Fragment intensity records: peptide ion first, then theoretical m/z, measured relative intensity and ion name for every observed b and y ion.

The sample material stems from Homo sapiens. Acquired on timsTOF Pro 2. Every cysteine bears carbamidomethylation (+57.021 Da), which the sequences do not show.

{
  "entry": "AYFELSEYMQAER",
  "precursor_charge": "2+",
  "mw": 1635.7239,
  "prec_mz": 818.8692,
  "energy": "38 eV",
  "peaks": [[382.18,349,"b(3)"],[511.22,452,"b(4)"],[624.30,292,"b(5)"],[634.30,349,"y(5)"],[711.33,443,"b(6)"],[797.36,443,"y(6)"],[926.40,999,"y(7)"],[1013.44,320,"y(8)"],[1126.52,631,"y(9)"],[1255.56,368,"y(10)"]]
}

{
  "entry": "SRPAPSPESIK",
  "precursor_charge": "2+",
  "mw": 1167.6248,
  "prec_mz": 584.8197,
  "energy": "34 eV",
  "peaks": [[244.14,656,"b(2)"],[341.19,926,"b(3)"],[347.23,780,"y(3)"],[412.23,416,"b(4)"],[476.27,114,"y(4)"],[573.32,583,"y(5)"],[596.32,603,"b(6)"],[757.41,884,"y(7)"],[822.41,666,"b(8)"],[828.45,500,"y(8)"],[909.44,968,"b(9)"],[925.50,999,"y(9)"],[1022.53,385,"b(10)"]]
}

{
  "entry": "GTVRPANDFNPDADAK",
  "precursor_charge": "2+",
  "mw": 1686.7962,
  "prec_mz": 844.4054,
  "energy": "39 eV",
  "peaks": [[218.15,799,"y(2)"],[333.18,908,"y(3)"],[404.21,545,"y(4)"],[616.29,999,"y(6)"],[696.38,463,"b(7)"],[811.41,227,"b(8)"],[877.41,372,"y(8)"],[958.47,472,"b(9)"],[1072.52,572,"b(10)"],[1284.60,118,"b(12)"],[1470.66,218,"b(14)"]]
}

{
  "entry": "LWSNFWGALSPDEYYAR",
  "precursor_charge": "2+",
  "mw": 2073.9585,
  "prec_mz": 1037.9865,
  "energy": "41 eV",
  "peaks": [[409.22,681,"y(3)"],[572.28,495,"y(4)"],[648.31,775,"b(5)"],[701.33,84,"y(5)"],[834.39,430,"b(6)"],[913.41,999,"y(7)"],[962.45,560,"b(8)"],[1000.44,523,"y(8)"],[1075.54,439,"b(9)"],[1113.52,187,"y(9)"],[1162.57,532,"b(10)"],[1184.56,224,"y(10)"],[1241.58,252,"y(11)"]]
}

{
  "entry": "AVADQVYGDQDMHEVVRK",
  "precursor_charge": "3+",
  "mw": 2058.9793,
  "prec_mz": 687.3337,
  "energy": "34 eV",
  "peaks": [[303.21,602,"y(2)"],[357.18,341,"b(4)"],[402.28,516,"y(3)"],[485.24,460,"b(5)"],[501.35,595,"y(4)"],[507.26,523,"y(8)(2+)"],[571.29,539,"y(9)(2+)"],[584.30,278,"b(6)"],[628.81,71,"y(10)(2+)"],[630.39,79,"y(5)"],[657.32,999,"y(11)(2+)"],[738.85,460,"y(12)(2+)"],[767.45,389,"y(6)"],[788.38,611,"y(13)(2+)"],[804.39,71,"b(8)"],[898.49,404,"y(7)"],[909.93,714,"y(15)(2+)"],[945.44,848,"y(16)(2+)"],[1013.52,619,"y(8)"],[1141.58,579,"y(9)"],[1313.63,198,"y(11)"],[1476.69,341,"y(12)"]]
}

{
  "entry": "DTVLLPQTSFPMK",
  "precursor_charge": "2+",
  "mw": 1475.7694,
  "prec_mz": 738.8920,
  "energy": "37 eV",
  "peaks": [[316.15,583,"b(3)"],[429.23,999,"b(4)"],[522.27,408,"y(4)"],[542.32,489,"b(5)"],[609.31,467,"y(5)"],[710.35,292,"y(6)"],[935.47,977,"y(8)"],[1048.55,197,"y(9)"]]
}

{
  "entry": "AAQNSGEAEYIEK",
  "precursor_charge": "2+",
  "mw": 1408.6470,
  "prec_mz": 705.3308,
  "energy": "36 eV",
  "peaks": [[472.22,856,"b(5)"],[552.30,649,"y(4)"],[681.35,999,"y(5)"],[752.38,272,"y(6)"],[881.43,584,"y(7)"],[938.45,779,"y(8)"],[1025.48,960,"y(9)"],[1139.52,532,"y(10)"]]
}

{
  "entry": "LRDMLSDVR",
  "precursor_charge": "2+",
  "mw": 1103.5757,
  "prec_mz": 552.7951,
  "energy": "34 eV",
  "peaks": [[270.19,652,"b(2)"],[274.19,595,"y(2)"],[385.22,673,"b(3)"],[476.25,432,"y(4)"],[516.26,645,"b(4)"],[589.33,588,"y(5)"],[629.34,446,"b(5)"],[720.37,744,"y(6)"],[831.40,999,"b(7)"],[835.40,453,"y(7)"],[930.47,539,"b(8)"]]
}

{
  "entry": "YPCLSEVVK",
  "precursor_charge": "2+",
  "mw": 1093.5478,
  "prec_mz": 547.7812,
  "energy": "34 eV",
  "peaks": [[621.27,440,"b(5)"],[674.41,719,"y(6)"],[750.31,913,"b(6)"],[834.44,719,"y(7)"],[849.38,999,"b(7)"],[948.45,344,"b(8)"]]
}

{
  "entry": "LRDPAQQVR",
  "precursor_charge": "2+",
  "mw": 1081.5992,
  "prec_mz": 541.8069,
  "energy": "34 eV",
  "peaks": [[385.22,333,"b(3)"],[402.25,488,"y(3)"],[530.30,351,"y(4)"],[553.31,231,"b(5)"],[601.34,253,"y(5)"],[681.37,249,"b(6)"],[698.39,999,"y(6)"],[809.43,44,"b(7)"],[813.42,440,"y(7)"],[908.49,280,"b(8)"]]
}

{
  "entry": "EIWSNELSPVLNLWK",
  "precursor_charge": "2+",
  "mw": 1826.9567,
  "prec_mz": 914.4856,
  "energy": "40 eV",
  "peaks": [[429.21,796,"b(3)"],[516.25,999,"b(4)"],[560.32,825,"y(4)"],[630.29,695,"b(5)"],[673.40,724,"y(5)"],[759.33,492,"b(6)"],[869.52,680,"y(7)"],[872.41,608,"b(7)"],[956.56,478,"y(8)"],[959.45,695,"b(8)"],[1069.64,174,"y(9)"],[1198.68,739,"y(10)"],[1312.73,376,"y(11)"],[1382.70,666,"b(12)"],[1399.76,362,"y(12)"]]
}

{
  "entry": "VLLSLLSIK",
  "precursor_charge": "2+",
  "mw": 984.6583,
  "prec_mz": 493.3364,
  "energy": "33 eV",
  "peaks": [[347.23,999,"y(3)"],[460.31,612,"y(4)"],[573.40,826,"y(5)"],[660.43,958,"y(6)"],[773.51,693,"y(7)"],[886.60,571,"y(8)"]]
}